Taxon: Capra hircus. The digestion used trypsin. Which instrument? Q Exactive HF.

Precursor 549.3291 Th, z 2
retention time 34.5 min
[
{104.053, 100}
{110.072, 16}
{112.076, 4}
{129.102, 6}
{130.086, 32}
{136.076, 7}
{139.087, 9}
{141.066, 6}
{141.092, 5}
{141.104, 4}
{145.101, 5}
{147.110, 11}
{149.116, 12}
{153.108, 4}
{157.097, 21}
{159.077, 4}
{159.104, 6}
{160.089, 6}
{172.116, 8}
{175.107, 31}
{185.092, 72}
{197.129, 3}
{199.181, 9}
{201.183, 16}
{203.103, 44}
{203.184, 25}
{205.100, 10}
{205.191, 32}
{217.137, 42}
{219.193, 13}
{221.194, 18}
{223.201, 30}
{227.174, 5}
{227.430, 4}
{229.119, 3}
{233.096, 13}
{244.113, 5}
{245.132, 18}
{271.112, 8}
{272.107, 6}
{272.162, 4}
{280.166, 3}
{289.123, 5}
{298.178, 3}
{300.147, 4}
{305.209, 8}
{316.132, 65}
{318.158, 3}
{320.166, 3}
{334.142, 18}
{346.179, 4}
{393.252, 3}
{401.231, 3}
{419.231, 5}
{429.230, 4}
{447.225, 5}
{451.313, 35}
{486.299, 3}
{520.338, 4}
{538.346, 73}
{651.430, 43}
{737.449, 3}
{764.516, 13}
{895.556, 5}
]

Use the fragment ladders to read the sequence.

For the precursor at m/z 549.3291 in charge state 2+, the neutral mass is 1096.644 Da.

The y series goes from the C-terminus, and its starting value is water plus a proton (19.018):
y1 451.313: +432.295 = K(+304.21)
y2 538.346: +87.033 = S
y3 651.430: +113.084 = L/I
y4 764.516: +113.086 = L/I
y5 895.556: +131.040 = M
Going from the last y ion to the whole peptide (MH+): 202.09 = a gap consistent with A + M, or T + T

The b ions, taken from the N-terminus, build up from a proton (1.007):
b2 203.103: +202.096 = a gap consistent with A + M, or T + T
b3 334.142: +131.039 = M
b4 447.225: +113.083 = L/I
Last b -> MH+ - H2O (whole peptide): 632.42 = a stretch of undetermined residues

These steps get as far as [202.096 Da]MLLSK(+304.21), leaving the gaps open. L is written for L/I.

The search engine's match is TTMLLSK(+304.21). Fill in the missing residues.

202.096 = TT (calculated 202.095)
The peptide's calculated mass is 1096.647 Da.

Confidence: 98%
Peak annotations:
imm M: 104.05
a2: 175.11
b2-H2O: 185.09
internal LL-CO: 199.18
b2: 203.10
internal TM-CO: 205.10
internal ML-CO: 217.14
internal LL: 227.17
internal TM: 233.10
internal ML: 245.13
tag ion: 305.21
b3-H2O: 316.13
b3: 334.14
internal TML: 346.18
a4: 419.23
b4: 447.23
y1: 451.31
y2-H2O: 520.34
y2: 538.35
y3: 651.43
y4: 764.52
y5: 895.56